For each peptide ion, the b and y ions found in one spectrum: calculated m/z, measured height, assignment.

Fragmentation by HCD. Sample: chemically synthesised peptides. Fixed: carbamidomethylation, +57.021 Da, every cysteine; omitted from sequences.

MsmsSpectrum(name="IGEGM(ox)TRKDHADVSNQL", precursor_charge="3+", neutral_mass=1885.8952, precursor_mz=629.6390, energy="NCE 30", ions={132.102: (23, "y1"), 171.113: (12, "b2"), 260.160: (7, "y2"), 300.155: (3, "b3"), 357.177: (5, "b4"), 374.203: (1, "y3"), 381.184: (2, "b7 2+"), 502.745: (3, "b9 2+"), 571.275: (5, "b10 2+"), 606.793: (6, "b11 2+"), 664.307: (22, "b12 2+"), 713.841: (31, "b13 2+"), 757.357: (45, "b14 2+"), 761.361: (2, "b7"), 765.870: (8, "y13 2+"), 814.378: (100, "b15 2+"), 858.902: (3, "y15 2+"), 878.408: (52, "b16 2+"), 887.413: (11, "y16 2+"), 1004.483: (3, "b9")})

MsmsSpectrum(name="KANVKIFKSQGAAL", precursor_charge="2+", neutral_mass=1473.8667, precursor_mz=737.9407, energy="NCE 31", ions={132.102: (6, "y1"), 203.139: (12, "y2"), 314.182: (11, "b3"), 413.251: (27, "b4"), 541.346: (29, "b5"), 546.288: (11, "y6"), 572.846: (22, "b10 2+"), 581.353: (9, "y11 2+"), 601.356: (11, "b11 2+"), 636.875: (89, "b12 2+"), 638.375: (15, "y12 2+"), 654.430: (22, "b6"), 672.393: (100, "b13 2+"), 673.893: (13, "y13 2+"), 674.383: (30, "y7"), 821.452: (32, "y8"), 929.593: (12, "b8"), 934.536: (31, "y9"), 1062.631: (37, "y10"), 1161.699: (12, "y11")})

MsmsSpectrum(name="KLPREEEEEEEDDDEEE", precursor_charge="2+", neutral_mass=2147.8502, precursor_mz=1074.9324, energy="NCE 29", ions={148.060: (14, "y1"), 242.186: (19, "b2"), 277.103: (16, "y2"), 406.146: (6, "y3"), 495.340: (6, "b4"), 521.173: (5, "y4"), 570.780: (4, "b9 2+"), 624.383: (6, "b5"), 635.302: (10, "b10 2+"), 636.200: (6, "y5"), 699.823: (15, "b11 2+"), 751.226: (6, "y6"), 753.425: (14, "b6"), 757.336: (26, "b12 2+"), 814.850: (39, "b13 2+"), 872.363: (100, "b14 2+"), 880.269: (6, "y7"), 882.468: (20, "b7"), 936.885: (78, "b15 2+"), 954.343: (26, "y15 2+"), 1001.406: (81, "b16 2+"), 1009.312: (6, "y8"), 1010.885: (4, "y16 2+"), 1011.511: (24, "b8"), 1138.354: (4, "y9"), 1140.553: (28, "b9"), 1269.596: (19, "b10"), 1398.638: (12, "b11"), 1513.665: (5, "b12")})

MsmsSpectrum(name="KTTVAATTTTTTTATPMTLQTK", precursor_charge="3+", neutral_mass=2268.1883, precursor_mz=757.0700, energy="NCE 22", ions={147.113: (2, "y1"), 230.150: (2, "b2"), 248.160: (5, "y2"), 376.219: (4, "y3"), 409.726: (23, "y7 2+"), 430.266: (3, "b4"), 460.250: (11, "y8 2+"), 489.303: (2, "y4"), 501.303: (5, "b5"), 539.293: (3, "b11 2+"), 546.292: (3, "y10 2+"), 572.340: (8, "b6"), 589.817: (3, "b12 2+"), 590.351: (4, "y5"), 596.816: (3, "y11 2+"), 640.341: (4, "b13 2+"), 647.340: (2, "y12 2+"), 673.388: (4, "b7"), 675.859: (8, "b14 2+"), 721.391: (3, "y6"), 726.383: (18, "b15 2+"), 774.436: (5, "b8"), 818.444: (100, "y7"), 840.430: (1, "b17 2+"), 875.483: (5, "b9"), 919.492: (50, "y8"), 976.531: (7, "b10"), 990.529: (30, "y9"), 1011.525: (1, "b20 2+"), 1062.049: (2, "b21 2+"), 1077.579: (6, "b11"), 1091.577: (18, "y10"), 1178.626: (5, "b12"), 1192.624: (8, "y11"), 1279.674: (3, "b13"), 1293.672: (3, "y12"), 1350.711: (3, "b14"), 1451.759: (6, "b15")})

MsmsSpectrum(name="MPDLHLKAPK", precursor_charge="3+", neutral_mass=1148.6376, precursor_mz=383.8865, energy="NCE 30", ions={147.113: (40, "y1"), 244.166: (99, "y2"), 315.203: (41, "y3"), 347.224: (31, "y6 2+"), 403.766: (38, "y7 2+"), 418.228: (2, "b7 2+"), 443.298: (25, "y4"), 461.279: (35, "y8 2+"), 509.806: (100, "y9 2+"), 556.382: (44, "y5"), 693.441: (31, "y6"), 806.525: (14, "y7"), 921.552: (13, "y8")})

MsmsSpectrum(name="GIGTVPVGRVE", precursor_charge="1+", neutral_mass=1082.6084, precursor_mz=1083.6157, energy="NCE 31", ions={329.182: (17, "b4"), 428.250: (21, "b5"), 460.251: (17, "y4"), 656.373: (61, "y6"), 755.441: (16, "y7"), 837.494: (100, "b9"), 936.562: (60, "b10")})

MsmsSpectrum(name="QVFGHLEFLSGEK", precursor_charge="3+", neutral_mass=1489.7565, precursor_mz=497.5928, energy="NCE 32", ions={147.113: (42, "y1"), 167.092: (8, "y3 2+"), 228.134: (4, "b2"), 333.177: (35, "y3"), 420.209: (100, "y4"), 530.277: (58, "y9 2+"), 533.293: (41, "y5"), 558.788: (53, "y10 2+"), 632.322: (68, "y11 2+"), 680.361: (60, "y6"), 681.856: (5, "y12 2+"), 809.404: (82, "y7"), 922.488: (62, "y8")})

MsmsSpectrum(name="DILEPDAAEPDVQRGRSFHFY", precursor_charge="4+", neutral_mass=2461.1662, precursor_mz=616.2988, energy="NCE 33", ions={182.081: (8, "y1"), 229.118: (100, "b2"), 286.142: (1, "y6 3+"), 329.150: (10, "y2"), 342.202: (32, "b3"), 432.891: (2, "y10 3+"), 457.219: (1, "y7 2+"), 471.245: (6, "b4"), 503.585: (5, "y12 3+"), 535.270: (1, "y8 2+"), 546.599: (1, "y13 3+"), 568.298: (1, "b5"), 570.278: (2, "y14 3+"), 593.957: (3, "y15 3+"), 599.299: (2, "y9 2+"), 613.277: (1, "y4"), 632.299: (2, "y16 3+"), 648.833: (31, "y10 2+"), 664.650: (73, "y17 3+"), 683.325: (1, "b6"), 706.347: (3, "y11 2+"), 754.873: (69, "y12 2+"), 775.378: (1, "b14 2+"), 819.395: (25, "y13 2+"), 854.913: (34, "y14 2+"), 856.410: (2, "y6"), 881.940: (3, "b16 2+"), 890.432: (52, "y15 2+"), 913.432: (1, "y7"), 947.945: (54, "y16 2+"), 996.472: (28, "y17 2+"), 1060.993: (1, "y18 2+")})

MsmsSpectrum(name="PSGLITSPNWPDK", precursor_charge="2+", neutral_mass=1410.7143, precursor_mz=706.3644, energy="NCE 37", ions={147.113: (25, "y1"), 185.092: (46, "b2"), 242.114: (100, "b3"), 262.140: (21, "y2"), 355.198: (69, "b4"), 359.193: (86, "y3"), 422.203: (3, "y7 2+"), 468.282: (8, "b5"), 545.272: (33, "y4"), 656.361: (4, "b7"), 659.315: (7, "y5"), 756.367: (48, "y6"), 843.400: (20, "y7"), 867.457: (3, "b9"), 944.447: (26, "y8"), 1057.531: (16, "y9"), 1227.637: (9, "y11"), 1314.669: (10, "y12")})

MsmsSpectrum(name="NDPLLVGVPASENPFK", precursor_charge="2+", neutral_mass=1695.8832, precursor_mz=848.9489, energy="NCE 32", ions={230.077: (9, "b2"), 327.130: (28, "b3"), 391.234: (20, "y3"), 440.214: (24, "b4"), 505.277: (15, "y4"), 553.298: (28, "b5"), 652.366: (11, "b6"), 709.388: (6, "b7"), 721.352: (12, "y6"), 889.441: (100, "y8"), 988.510: (13, "y9"), 1045.531: (84, "y10"), 1144.600: (41, "y11"), 1257.684: (17, "y12")})

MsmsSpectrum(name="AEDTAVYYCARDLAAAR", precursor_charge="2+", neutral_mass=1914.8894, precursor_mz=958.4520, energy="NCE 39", ions={175.119: (100, "y1"), 201.087: (48, "b2"), 246.156: (10, "y2"), 316.114: (46, "b3"), 317.193: (9, "y3"), 388.230: (16, "y4"), 417.162: (35, "b4"), 422.243: (5, "y8 2+"), 488.199: (35, "b5"), 501.314: (97, "y5"), 502.259: (3, "y9 2+"), 583.790: (11, "y10 2+"), 587.267: (12, "b6"), 616.341: (23, "y6"), 665.322: (10, "y11 2+"), 714.856: (8, "y12 2+"), 750.375: (8, "y13 2+"), 800.899: (68, "y14 2+"), 843.480: (3, "y8"), 858.412: (15, "y15 2+"), 922.933: (2, "y16 2+"), 1003.510: (5, "y9"), 1166.573: (4, "y10"), 1300.563: (6, "b11"), 1329.637: (4, "y11"), 1415.590: (20, "b12"), 1528.674: (2, "b13"), 1599.711: (2, "b14"), 1670.748: (3, "b15"), 1741.785: (3, "b16")})

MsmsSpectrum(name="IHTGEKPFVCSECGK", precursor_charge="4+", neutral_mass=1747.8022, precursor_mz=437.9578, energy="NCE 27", ions={147.113: (41, "y1"), 204.134: (27, "y2"), 251.150: (73, "b2"), 290.623: (6, "y5 2+"), 352.198: (17, "b3"), 364.165: (95, "y3"), 370.639: (5, "y6 2+"), 455.743: (98, "b8 2+"), 493.208: (34, "y4"), 505.277: (84, "b9 2+"), 538.262: (24, "b5"), 580.240: (100, "y5"), 585.292: (10, "b10 2+"), 666.357: (11, "b6"), 740.270: (30, "y6")})

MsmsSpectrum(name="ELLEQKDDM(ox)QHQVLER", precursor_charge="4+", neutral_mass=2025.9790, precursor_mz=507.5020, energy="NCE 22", ions={175.119: (1, "y1"), 209.126: (1, "y3 2+"), 243.134: (17, "b2"), 258.661: (1, "y4 2+"), 303.835: (1, "y7 3+"), 304.162: (1, "y2"), 322.690: (1, "y5 2+"), 352.847: (1, "y8 3+"), 356.218: (1, "b3"), 391.189: (1, "y9 3+"), 417.246: (2, "y3"), 429.531: (1, "y10 3+"), 455.249: (1, "y7 2+"), 472.230: (23, "y11 3+"), 485.261: (1, "b4"), 486.238: (1, "b8 2+"), 504.565: (1, "b12 3+"), 514.916: (59, "y12 3+"), 516.314: (2, "y4"), 528.766: (4, "y8 2+"), 537.587: (1, "b13 3+"), 557.930: (100, "y13 3+"), 586.280: (4, "y9 2+"), 595.625: (74, "y14 3+"), 633.319: (2, "y15 3+"), 643.793: (4, "y10 2+"), 692.314: (1, "b11 2+"), 707.841: (1, "y11 2+"), 771.870: (1, "y12 2+"), 781.432: (1, "y6"), 805.878: (1, "b13 2+"), 836.391: (1, "y13 2+")})